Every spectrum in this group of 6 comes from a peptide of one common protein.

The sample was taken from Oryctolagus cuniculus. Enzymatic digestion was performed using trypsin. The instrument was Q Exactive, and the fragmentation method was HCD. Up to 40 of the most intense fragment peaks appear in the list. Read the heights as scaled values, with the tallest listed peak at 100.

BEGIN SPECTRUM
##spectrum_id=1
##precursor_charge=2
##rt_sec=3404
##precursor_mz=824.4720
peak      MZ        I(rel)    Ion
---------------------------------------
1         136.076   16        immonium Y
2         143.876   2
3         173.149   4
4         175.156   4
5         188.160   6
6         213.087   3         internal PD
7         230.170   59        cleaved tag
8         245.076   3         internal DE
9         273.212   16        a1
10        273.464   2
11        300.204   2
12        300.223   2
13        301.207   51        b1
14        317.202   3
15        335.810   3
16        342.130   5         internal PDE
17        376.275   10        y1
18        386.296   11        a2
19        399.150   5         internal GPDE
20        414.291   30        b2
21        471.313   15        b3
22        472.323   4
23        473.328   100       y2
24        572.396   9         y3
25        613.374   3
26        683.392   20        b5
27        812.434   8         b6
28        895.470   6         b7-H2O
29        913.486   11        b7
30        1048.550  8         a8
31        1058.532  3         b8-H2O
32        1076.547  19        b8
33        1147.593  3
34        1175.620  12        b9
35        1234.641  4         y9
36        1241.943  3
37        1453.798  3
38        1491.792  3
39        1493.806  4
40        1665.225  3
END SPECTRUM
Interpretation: [+229.1629]-ALGPDETYVPK[+229.1629] (99%)

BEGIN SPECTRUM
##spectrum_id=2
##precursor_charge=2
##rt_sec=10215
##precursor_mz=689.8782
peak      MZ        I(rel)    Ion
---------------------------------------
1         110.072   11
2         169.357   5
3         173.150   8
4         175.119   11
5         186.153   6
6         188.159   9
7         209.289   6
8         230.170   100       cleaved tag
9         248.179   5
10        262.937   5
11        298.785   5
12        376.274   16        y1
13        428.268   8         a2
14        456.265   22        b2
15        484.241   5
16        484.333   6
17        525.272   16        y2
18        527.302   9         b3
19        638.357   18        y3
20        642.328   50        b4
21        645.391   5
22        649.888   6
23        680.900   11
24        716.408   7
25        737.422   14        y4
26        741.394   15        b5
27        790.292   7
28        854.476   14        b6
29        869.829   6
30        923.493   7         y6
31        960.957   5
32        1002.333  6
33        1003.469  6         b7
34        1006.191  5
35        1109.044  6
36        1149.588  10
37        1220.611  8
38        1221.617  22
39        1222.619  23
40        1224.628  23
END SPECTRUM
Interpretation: [+229.1629]-PEADVLC[+45.9877]K[+229.1629] (99%)

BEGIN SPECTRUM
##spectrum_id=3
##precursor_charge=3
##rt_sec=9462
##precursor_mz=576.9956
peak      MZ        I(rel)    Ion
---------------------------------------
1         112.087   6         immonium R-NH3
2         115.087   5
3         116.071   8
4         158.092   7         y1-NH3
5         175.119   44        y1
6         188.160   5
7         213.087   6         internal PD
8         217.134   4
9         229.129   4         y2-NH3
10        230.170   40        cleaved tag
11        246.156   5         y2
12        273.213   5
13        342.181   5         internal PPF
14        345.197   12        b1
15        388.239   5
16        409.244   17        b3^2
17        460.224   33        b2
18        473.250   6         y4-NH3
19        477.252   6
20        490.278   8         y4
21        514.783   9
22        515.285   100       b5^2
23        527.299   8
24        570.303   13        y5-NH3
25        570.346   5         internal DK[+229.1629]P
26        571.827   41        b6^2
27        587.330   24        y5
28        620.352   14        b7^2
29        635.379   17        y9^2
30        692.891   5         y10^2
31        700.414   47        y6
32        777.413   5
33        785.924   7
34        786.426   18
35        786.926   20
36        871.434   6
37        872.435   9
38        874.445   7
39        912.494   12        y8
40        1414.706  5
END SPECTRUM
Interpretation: [+229.1629]-DDK[+229.1629]PDLPPFAR (99%)

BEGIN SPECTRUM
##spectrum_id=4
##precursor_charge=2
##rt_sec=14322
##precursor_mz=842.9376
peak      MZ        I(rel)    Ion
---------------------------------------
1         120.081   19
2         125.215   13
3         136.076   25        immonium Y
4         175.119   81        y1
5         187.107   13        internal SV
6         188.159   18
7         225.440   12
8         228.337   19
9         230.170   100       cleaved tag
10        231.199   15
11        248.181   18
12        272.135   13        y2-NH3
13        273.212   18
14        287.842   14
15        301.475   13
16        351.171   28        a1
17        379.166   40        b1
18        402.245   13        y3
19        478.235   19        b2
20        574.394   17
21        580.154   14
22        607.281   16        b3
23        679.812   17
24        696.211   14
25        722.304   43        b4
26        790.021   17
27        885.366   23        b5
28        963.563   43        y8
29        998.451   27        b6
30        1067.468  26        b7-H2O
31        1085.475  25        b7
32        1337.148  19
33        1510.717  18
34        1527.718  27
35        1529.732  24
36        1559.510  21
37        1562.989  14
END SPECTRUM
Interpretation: [+229.1629]-C[+45.9877]VEDYLSVVLNR (99%)

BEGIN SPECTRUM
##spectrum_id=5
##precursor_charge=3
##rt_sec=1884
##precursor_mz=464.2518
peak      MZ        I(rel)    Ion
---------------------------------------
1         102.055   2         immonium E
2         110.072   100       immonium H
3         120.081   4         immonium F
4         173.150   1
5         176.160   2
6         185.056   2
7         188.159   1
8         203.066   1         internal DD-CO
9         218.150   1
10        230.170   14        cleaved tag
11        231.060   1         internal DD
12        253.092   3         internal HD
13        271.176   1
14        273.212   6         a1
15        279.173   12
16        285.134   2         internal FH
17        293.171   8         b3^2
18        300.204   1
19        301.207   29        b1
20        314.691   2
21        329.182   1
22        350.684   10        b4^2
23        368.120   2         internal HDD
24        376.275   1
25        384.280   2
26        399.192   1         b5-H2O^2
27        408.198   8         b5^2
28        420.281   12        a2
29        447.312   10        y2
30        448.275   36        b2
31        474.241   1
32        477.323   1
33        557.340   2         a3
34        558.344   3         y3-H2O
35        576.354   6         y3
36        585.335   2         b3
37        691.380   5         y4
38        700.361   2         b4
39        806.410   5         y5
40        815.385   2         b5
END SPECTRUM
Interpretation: [+229.1629]-AFHDDEK[+229.1629]A (99%)

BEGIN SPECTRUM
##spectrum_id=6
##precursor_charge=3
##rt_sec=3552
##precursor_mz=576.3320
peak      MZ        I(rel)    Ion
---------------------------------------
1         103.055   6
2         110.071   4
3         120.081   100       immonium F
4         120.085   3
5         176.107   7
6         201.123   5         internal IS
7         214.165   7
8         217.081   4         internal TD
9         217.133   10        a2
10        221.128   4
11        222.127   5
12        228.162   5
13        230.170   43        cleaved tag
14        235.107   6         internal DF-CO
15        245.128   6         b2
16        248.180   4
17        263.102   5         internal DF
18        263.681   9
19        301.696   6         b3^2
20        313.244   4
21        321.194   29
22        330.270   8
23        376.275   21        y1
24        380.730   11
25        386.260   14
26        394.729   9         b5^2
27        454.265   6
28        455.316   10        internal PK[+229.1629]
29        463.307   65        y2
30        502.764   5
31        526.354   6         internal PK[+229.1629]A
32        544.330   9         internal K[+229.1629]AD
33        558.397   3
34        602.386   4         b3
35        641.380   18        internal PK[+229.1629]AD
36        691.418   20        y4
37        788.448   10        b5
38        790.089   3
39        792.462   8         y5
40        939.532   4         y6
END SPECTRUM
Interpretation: FPK[+229.1629]ADFTDISK[+229.1629] (99%)

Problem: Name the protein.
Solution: Albumin (ALB, P49065).

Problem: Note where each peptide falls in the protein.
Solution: DDKPDLPPFAR (131-141), PEADVLCK (142-149), AFHDDEKA (150-157), FPKADFTDISK (247-257), CVEDYLSVVLNR (472-483), ALGPDETYVPK (514-524).

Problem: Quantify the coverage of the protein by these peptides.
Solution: In residues: 61 of 608, or 10%.